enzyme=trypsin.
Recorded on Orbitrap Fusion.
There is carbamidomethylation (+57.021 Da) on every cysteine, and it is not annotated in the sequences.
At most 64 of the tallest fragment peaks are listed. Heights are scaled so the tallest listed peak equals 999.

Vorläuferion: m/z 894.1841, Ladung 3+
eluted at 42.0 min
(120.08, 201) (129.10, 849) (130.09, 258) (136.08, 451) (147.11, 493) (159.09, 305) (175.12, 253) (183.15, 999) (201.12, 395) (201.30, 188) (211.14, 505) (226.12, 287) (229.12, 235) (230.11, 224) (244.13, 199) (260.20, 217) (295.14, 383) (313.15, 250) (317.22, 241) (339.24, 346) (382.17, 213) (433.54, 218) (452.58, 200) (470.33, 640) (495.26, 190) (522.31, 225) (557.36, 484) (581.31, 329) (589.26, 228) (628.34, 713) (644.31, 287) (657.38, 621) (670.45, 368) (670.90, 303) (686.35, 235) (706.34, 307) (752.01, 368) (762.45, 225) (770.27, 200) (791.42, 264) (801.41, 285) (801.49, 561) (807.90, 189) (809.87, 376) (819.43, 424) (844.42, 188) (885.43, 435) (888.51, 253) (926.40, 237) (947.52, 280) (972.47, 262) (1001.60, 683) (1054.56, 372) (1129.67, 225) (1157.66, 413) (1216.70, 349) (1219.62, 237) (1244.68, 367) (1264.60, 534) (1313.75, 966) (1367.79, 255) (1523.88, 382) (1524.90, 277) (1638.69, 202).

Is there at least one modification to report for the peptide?
Negative.

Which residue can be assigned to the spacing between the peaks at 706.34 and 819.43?
The interval measures 113.09 and matches leucine or isoleucine (L/I), residue mass 113.08.

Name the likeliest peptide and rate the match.
ESDKFVLKPIPLPSQSLMLSPLIK (99%)

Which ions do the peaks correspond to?
183.15 is int PI-CO | 1313.75 is y12+ | 129.10 is y1-H2O+ | 1001.60 is y9+ | 470.33 is y4+ | 657.38 is y12++ | 801.49 is y7+ | 211.14 is int PI | 147.11 is y1+ | 557.36 is y5+ | 819.43 is b7+ | 1157.66 is b10+ | 201.12 is int SL | 295.14 is int PSQ-H2O | 1523.88 is y14+ | 670.45 is y6+ | 1216.70 is y11+ | 339.24 is int LKP | 706.34 is b6+ | 644.31 is int PSQSLM | 801.41 is b7-H2O+ | 947.52 is b8+ | 130.09 is y1-NH3+ | 1367.79 is b12+ | 888.51 is precursor-NH3+++ | 313.15 is int PSQ | 589.26 is b5-H2O+ | 762.45 is y14++ | 1129.67 is y10+ | 260.20 is y2+ | 120.08 is imm. F | 244.13 is int DK

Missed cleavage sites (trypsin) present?
Yes, 1: after K4.

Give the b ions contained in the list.
b6, b7, b8, b10 and b12.

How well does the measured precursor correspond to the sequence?
The computed m/z is 894.1834; the error is therefore +0.7 ppm.